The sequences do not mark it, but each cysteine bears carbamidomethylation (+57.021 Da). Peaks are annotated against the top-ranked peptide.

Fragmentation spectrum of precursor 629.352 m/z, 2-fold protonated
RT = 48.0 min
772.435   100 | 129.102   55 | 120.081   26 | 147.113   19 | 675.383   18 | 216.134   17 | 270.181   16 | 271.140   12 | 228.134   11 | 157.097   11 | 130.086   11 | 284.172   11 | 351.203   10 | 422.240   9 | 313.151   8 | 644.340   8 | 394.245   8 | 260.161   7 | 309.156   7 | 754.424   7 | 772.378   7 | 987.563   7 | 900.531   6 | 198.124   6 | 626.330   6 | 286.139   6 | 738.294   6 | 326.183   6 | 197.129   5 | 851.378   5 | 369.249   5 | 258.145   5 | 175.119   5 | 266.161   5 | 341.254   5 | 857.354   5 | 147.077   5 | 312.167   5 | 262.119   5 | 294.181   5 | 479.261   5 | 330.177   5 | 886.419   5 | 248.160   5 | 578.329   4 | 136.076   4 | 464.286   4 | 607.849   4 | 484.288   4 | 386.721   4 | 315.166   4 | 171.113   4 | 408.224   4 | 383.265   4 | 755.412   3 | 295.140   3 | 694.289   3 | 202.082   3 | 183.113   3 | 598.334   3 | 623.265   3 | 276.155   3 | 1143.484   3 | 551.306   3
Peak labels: 120.081: immonium F | 129.102: a1 | 130.086: y1-NH3 | 147.113: y1 | 157.097: b1 | 171.113: int(IG) | 198.124: int(SK-H2O) | 202.082: int(NS) | 216.134: int(SK) | 228.134: int(NI) | 271.140: b2 | 294.181: y2 | 309.156: int(PPN) | 330.177: a3 | 351.203: y3 | 386.721: y7²⁺ | 422.240: int(PPNI) | 464.286: y4 | 479.261: int(PPNIG) | 551.306: y10²⁺ | 578.329: y5 | 626.330: int(PPNIGF) | 675.383: y6 | 755.412: y7-NH3 | 772.435: y7 | 900.531: y8 | 987.563: y9
Sequences that fit:
1) (carb)-LNSKPPNIGFK (confidence 99%)
Mods: carbamylation on the N-terminus
Chemical formula: C57H92N16O16
Monoisotopic mass: 1256.6877 Da
Share of listed intensity explained: 65%
Bonds covered: 10 of 10
Neutral mass: 1256.689 Da
Residues the ladder does not order: none

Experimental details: The origin of the sample is Homo sapiens. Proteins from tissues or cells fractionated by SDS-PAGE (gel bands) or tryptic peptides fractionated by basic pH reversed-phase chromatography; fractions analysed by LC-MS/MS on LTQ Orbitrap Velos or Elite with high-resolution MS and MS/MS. Conditions of this sample: clinical group: histologically normal; time: adult; material: CD4+ T cells; extract: basic reversed-phase peptide fractionation; method: basic reversed-phase fractionation, LTQ Orbitrap Elite; fraction: 24. Protease for the digest: trypsin. MS/MS fragmentation: HCD.